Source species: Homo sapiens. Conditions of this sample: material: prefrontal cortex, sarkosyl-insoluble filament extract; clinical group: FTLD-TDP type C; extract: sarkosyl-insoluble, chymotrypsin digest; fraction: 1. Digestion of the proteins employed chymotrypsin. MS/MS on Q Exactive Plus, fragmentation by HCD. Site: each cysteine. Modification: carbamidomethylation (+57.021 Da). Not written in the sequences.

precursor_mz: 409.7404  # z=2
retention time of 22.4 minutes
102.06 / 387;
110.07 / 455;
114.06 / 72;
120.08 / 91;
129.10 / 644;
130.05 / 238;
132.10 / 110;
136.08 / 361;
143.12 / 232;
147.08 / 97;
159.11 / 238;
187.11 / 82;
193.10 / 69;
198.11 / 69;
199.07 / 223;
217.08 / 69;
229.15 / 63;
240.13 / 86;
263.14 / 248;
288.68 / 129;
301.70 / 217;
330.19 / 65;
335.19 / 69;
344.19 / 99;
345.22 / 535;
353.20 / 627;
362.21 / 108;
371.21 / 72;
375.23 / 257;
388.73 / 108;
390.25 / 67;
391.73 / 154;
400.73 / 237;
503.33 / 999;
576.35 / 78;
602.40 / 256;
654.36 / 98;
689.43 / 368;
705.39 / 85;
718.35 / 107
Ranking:
  [+42.0106]-SSVKRSL	0.99
Modifications: acetylation on the N-terminus; Chemical formula: C34H63N11O12; Matched intensity: 51%; Bonds covered: 5 of 6; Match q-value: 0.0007; From protein: NAD-capped RNA hydrolase NUDT12 (NUDT12, Q9BQG2); Location: 2-8; Organism: Homo sapiens; Measured neutral mass: 817.466 Da; Order not shown by the fragments: R5-S6
Peaks accounted for: 132.10 -> y1, 375.23 -> y3, 503.33 -> y4, 602.40 -> y5, 301.70 -> y5 2+, 689.43 -> y6, 345.22 -> y6 2+, 130.05 -> b1, 217.08 -> b2, 344.19 -> b6 2+, 199.07 -> b2-H2O, 335.19 -> b6-H2O 2+, 102.06 -> a1, 400.73 -> prec-H2O 2+, 159.11 -> internal SV-CO, 187.11 -> internal SV